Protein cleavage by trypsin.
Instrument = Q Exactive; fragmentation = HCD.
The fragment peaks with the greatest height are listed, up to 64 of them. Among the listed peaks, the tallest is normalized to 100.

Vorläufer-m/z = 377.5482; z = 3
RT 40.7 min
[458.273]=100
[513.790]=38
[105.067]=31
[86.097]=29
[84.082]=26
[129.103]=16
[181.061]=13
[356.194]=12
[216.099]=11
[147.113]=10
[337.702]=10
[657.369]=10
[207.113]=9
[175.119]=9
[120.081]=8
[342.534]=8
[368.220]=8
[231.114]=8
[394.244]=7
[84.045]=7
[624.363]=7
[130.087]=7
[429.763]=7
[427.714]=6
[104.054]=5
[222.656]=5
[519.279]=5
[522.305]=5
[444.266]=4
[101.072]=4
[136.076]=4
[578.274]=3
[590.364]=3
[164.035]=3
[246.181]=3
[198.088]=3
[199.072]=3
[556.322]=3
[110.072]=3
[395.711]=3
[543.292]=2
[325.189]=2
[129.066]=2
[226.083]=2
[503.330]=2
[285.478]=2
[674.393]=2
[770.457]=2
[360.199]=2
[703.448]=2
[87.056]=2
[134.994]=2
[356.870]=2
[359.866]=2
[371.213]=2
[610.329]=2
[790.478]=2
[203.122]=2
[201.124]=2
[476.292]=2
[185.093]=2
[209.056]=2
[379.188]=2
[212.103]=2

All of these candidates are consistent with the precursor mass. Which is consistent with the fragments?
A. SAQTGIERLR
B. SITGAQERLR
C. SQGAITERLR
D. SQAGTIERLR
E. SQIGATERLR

C. b and y ions matched: 3 for A, 4 for B, 9 for C, 6 for D and 7 for E.

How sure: very high
Peak assignments: 84.045 (E-H2O immonium); 86.097 (L/I immonium); 101.072 (Q immonium); 129.066 (int. GA); 175.119 (y1); 198.088 (b2-H2O); 199.072 (b2-NH3); 216.099 (b2); 222.656 (y3++); 337.702 (y5++); 394.244 (y6++); 429.763 (y7++); 458.273 (y8++); 513.790 (y9-NH3++); 522.305 (y9++); 556.322 (y4-NH3); 657.369 (y5-NH3); 674.393 (y5); 770.457 (y6-NH3)